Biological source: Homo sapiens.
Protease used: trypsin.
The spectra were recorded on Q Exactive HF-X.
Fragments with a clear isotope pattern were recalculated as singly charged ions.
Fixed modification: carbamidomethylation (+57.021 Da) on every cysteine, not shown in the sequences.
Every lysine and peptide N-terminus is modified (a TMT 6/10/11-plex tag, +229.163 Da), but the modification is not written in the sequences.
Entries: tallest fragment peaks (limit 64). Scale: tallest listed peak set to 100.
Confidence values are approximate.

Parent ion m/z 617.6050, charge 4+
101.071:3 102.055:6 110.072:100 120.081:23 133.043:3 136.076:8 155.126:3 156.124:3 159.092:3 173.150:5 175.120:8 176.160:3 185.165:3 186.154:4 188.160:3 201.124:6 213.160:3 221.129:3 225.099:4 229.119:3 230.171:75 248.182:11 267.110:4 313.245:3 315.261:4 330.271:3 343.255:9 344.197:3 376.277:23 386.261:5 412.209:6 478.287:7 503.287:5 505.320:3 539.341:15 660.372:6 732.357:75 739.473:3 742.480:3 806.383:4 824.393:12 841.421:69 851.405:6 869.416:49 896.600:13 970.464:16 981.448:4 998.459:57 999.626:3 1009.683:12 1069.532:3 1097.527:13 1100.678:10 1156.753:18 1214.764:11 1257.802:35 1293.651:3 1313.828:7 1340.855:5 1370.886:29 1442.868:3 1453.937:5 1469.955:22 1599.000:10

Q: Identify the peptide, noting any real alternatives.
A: LCNDHEVLTFIKYK
Match probability: 0.99

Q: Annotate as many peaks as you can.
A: y1 +K 376.277 | y2 +Y 539.341 | y3 +K 896.600 | y4 +I 1009.683 | y5 +F 1156.753 | y6 +T 1257.802 | y7 +L 1370.886 | y8 +V 1469.955 | y9 +E 1599.000 | b1 +L 343.255 | b2 +C 503.287 | b4 +ND 732.357 | b5 +H 869.416 | b6 +E 998.459 | b7 +V 1097.527 | b5-18 851.405 | b9-18 1293.651 | a1 315.261 | a5 841.421 | a6 970.464 | a7 1069.532 | internal VL-28 185.165 | internal EV-28 201.124 | internal VL 213.160 | internal EV 229.119 | internal HE 267.110 | imm E 102.055 | imm H 110.072 | imm F 120.081 | imm C(cam) 133.043 | imm Y 136.076 | whole tag 230.171

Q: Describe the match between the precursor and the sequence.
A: Theoretical m/z 617.6051; mass error -0.2 ppm.

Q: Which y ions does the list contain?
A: y1, y2, y3, y4, y5, y6, y7, y8 and y9.